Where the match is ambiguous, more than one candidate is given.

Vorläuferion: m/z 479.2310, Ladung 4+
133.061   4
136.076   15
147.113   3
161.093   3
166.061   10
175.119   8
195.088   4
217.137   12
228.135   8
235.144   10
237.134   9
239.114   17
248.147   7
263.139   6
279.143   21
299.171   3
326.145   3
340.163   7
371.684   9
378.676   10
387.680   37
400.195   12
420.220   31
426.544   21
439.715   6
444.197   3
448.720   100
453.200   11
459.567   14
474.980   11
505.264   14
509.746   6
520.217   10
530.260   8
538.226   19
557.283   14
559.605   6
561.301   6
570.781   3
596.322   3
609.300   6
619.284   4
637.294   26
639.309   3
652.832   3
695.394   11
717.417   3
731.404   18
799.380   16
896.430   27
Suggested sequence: HTSPDVHMLPGGGAHGSTR (0.99)
Error: -0.7 ppm
Bond coverage: 12 of 18
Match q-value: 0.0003
Precursor neutral mass: 1912.895 Da
Specificity: one end was not made by the enzyme
Assigned peaks: 175.119 -> y1, 195.088 -> int(HG), 237.134 -> int(VH), 239.114 -> b2, 279.143 -> y5^2, 326.145 -> b3, 340.163 -> b9^3, 371.684 -> y8^2, 378.676 -> b7-H2O^2, 387.680 -> b7^2, 400.195 -> y9^2, 420.220 -> y4, 426.544 -> y13^3, 439.715 -> y10-H2O^2, 444.197 -> b8-H2O^2, 448.720 -> y10^2, 453.200 -> b8^2, 459.567 -> y14^3, 505.264 -> y11^2, 509.746 -> b9^2, 520.217 -> b5-H2O, 530.260 -> y16^3, 538.226 -> b5, 557.283 -> y5, 570.781 -> y12^2, 609.300 -> a6, 619.284 -> b6-H2O, 637.294 -> b6, 639.309 -> y13^2, 799.380 -> y9, 896.430 -> y10

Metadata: organism=Mus musculus. Sample details: material: brain. Digest: trypsin. Mass spectrometer: Q Exactive.